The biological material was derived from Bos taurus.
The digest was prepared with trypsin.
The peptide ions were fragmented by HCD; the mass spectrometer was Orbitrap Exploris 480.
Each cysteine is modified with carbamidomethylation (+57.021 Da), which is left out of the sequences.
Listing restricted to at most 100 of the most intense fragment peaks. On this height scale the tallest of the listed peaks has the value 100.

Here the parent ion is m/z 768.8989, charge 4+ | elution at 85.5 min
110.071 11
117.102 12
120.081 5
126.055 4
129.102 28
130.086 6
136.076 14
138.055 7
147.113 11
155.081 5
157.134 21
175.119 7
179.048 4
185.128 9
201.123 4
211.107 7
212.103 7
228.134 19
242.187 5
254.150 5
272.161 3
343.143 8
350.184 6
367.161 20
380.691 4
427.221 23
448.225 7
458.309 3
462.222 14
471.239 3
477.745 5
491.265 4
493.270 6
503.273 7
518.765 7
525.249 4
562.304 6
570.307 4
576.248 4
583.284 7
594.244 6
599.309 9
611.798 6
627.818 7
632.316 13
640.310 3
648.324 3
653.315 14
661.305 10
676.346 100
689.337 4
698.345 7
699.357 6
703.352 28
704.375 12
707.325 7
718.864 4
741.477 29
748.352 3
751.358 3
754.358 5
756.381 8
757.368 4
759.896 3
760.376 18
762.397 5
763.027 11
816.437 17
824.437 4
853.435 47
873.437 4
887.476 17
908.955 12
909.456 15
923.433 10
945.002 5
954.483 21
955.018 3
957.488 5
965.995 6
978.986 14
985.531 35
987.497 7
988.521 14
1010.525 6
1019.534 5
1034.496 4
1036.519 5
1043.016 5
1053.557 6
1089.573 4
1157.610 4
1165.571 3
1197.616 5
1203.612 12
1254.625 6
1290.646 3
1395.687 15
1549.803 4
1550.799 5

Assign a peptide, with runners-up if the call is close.
ALSDHHVYLEGTLLKPNMVTPGHACAIK, firm

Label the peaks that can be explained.
147.113: y(1)+ +K, 491.265: y(4)+ +CAI, 562.304: y(5)+ +A, 699.357: y(6)+ +H, 350.184: y(6)++, 756.381: y(7)+ +G, 853.435: y(8)+ +P, 427.221: y(8)++, 954.483: y(9)+ +T, 477.745: y(9)++, 1053.557: y(10)+ +V, 1395.687: y(13)+ +PNM, 698.345: y(13)++, 762.397: y(14)++ +K, 185.128: b(2)+ +AL, 272.161: b(3)+ +S, 661.305: b(6)+ +DHH, 760.376: b(7)+ +V, 380.691: b(7)++, 923.433: b(8)+ +Y, 462.222: b(8)++, 1036.519: b(9)+ +L, 518.765: b(9)++, 1165.571: b(10)+ +E, 583.284: b(10)++, 611.798: b(11)++ +G, 718.864: b(13)++ +TL, 1549.803: b(14)+ +L, 945.002: b(17)++ +KPN, 1010.525: b(18)++ +M, 129.102: y(1)-H2O+, 130.086: y(1)-NH3+, 242.187: y(2)-H2O+, 689.337: y(13)-H2O++, 254.150: b(3)-H2O+, 653.315: b(12)-H2O++, 157.134: a(2)+, 343.143: internal PNM, 471.239: internal KPNM, 594.244: internal PGHACA, 640.310: internal PNMVTP, 110.071: H immonium, 136.076: Y immonium, 1550.799: b(14)+ 13C

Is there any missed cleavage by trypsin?
None.